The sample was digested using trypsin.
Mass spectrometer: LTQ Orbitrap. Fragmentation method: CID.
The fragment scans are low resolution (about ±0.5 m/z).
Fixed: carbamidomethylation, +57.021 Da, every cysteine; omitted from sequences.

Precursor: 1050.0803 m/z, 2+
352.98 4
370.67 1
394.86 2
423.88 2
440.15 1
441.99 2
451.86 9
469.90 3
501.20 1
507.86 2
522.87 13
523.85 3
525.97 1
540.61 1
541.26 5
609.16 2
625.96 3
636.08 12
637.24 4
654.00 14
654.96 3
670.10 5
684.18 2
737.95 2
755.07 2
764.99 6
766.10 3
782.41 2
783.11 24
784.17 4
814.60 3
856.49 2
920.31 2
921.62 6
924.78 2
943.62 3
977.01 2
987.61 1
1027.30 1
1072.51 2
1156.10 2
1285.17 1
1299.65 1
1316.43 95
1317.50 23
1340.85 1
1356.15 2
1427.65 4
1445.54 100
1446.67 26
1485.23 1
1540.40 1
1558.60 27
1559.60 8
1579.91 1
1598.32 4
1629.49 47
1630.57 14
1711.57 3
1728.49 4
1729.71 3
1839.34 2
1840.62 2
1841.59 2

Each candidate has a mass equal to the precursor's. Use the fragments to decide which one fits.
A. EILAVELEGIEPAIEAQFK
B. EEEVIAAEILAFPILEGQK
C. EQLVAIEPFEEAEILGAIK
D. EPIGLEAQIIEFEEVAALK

Candidate C.

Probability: 99%
What each peak is: y13 (1445.54); y12 (1316.43); y15 (1629.49); y14 (1558.60); y13 isotope (1446.67); b7 (783.11); y12 isotope (1317.50); y15 isotope (1630.57); b6 (654.00); b5-H2O (522.87); b6-H2O (636.08); b4-H2O (451.86); y14 isotope (1559.60); b7-H2O (764.99); y17++ (921.62); b5 (541.26); y16 (1728.49); b3-H2O (352.98); y13-H2O (1427.65); b14 (1598.32); b7 isotope (784.17); b4 (469.90); b6 isotope (654.96); a6 (625.96); a7 (755.07); y10 (1072.51); b9 (1027.30)